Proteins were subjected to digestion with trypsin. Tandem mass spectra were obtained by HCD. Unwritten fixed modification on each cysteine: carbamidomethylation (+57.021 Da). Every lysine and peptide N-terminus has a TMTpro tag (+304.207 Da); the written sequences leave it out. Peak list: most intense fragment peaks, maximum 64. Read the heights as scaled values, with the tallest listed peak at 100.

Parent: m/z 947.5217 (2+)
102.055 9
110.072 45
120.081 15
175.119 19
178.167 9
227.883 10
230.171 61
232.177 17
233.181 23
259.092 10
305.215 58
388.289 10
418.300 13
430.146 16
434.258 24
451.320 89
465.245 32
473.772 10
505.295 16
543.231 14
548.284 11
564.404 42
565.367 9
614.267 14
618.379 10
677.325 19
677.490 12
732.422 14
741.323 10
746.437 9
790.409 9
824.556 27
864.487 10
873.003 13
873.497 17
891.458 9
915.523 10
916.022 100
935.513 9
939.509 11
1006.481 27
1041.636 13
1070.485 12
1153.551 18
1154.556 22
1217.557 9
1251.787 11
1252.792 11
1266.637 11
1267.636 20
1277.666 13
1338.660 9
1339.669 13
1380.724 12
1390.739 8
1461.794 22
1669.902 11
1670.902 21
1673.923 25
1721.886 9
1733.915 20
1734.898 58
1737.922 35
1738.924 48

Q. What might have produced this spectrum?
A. CM(ox)Q(deam)LTDFILK (prob. 99%)

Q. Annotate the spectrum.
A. 451.320 (y1), 305.215 (cleaved tag), 564.404 (y2), 465.245 (b1), 1006.481 (b6-CH4SO), 824.556 (y4), 1154.556 (b7-CH4SO M+1), 677.325 (b3-CH4SO), 1153.551 (b7-CH4SO), 120.081 (F immonium), 677.490 (y3), 1070.485 (b6), 548.284 (b2-CH4SO), 1266.637 (b8-CH4SO), 741.323 (b3), 915.523 (precursor-CH4SO(2+)), 790.409 (b4-CH4SO), 891.458 (b5-CH4SO), 1217.557 (b7)

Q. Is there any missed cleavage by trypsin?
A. Missed sites: 0.

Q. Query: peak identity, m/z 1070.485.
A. The signal at m/z 1070.485 is annotated b6: the first 6 residues (CMQLTD), charge 1+.